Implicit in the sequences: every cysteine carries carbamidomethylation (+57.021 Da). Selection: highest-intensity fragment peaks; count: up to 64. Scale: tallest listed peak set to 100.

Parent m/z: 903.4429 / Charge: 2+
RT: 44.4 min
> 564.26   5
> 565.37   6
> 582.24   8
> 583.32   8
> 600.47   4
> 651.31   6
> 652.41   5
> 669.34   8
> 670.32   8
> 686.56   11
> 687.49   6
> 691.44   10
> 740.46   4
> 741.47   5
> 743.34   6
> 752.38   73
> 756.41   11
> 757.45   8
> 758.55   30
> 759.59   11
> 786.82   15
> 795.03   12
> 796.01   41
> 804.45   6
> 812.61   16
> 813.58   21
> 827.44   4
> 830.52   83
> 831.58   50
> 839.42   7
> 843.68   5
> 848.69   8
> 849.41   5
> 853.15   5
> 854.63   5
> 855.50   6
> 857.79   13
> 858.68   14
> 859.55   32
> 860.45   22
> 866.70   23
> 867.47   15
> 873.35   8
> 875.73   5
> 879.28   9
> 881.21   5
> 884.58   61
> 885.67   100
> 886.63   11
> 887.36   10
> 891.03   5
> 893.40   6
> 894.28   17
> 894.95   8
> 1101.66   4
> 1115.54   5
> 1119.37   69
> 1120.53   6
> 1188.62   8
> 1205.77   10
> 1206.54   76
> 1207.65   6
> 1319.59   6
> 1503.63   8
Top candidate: TNSPSISPSMLSNAEHK(+6)
Reliability: 99%
PTMs: a heavy SILAC label on K17
Formula: C68[13C]6H122N22O28S
Bond coverage: 7 of 16
Protein match: Ataxin-2 (Atxn2, O70305)
Position in protein: 830-846
Protein's organism: Mus musculus
Residues whose order the peaks leave open: T1-N2, P4-S5, P8-M10, S12-K17
Explained peaks:
691.44	y6
804.45	y7
1119.37	y10
1206.54	y11
1319.59	y12
1503.63	y14
752.38	y14++
796.01	y15++
600.47	b6
1115.54	b11
1101.66	y10-H2O
1188.62	y11-H2O
582.24	b6-H2O
583.32	b6-NH3
669.34	b7-H2O
756.41	a8
894.28	precursor-H2O++
1120.53	y10 M+1
1207.65	y11 M+1

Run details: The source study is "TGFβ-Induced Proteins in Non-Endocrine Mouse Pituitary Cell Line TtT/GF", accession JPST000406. The sample originates from Mus musculus. Digestion of the proteins employed trypsin. Instrument = LTQ Orbitrap. Fragment m/z values are accurate only to about 0.5.